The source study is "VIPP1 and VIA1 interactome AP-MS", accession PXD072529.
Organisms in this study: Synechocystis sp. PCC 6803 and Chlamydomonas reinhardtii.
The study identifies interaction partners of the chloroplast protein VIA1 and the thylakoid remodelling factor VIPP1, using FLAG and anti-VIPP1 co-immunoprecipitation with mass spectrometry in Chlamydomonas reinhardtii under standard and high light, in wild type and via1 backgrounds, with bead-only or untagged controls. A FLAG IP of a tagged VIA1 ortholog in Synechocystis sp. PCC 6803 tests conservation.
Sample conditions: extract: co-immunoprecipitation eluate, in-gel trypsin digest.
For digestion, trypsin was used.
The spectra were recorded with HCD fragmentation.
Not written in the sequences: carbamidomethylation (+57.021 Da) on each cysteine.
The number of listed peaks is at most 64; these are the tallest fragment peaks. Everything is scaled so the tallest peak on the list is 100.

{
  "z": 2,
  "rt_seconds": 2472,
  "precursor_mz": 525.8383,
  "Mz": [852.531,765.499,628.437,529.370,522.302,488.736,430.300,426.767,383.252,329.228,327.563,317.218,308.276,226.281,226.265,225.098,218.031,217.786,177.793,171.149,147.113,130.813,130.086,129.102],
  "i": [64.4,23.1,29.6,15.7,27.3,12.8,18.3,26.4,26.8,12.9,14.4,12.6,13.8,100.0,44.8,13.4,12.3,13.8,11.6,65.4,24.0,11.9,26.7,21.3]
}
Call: VVSHVVIGLK [near certain, 99%]
Modified residues: none
Monoisotopic mass: 1049.6597 Da
Precursor mass error: +2.2 ppm
Explained intensity: 61%
Backbone bonds with an ion: 7 of 9
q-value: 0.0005
Source protein: RuvB-like helicase (CHLRE_09g414050v5, A8J4W8)
Residues whose order the peaks leave open: G8-L9
Marked peaks:
y1 147.11
y3 317.22
y4 430.30
y5 529.37
y6 628.44
y7 765.50
y7^2+ 383.25
y8 852.53
y8^2+ 426.77
b5 522.30
y1-H2O 129.10
y1-NH3 130.09
a2 171.15
internal SH 225.10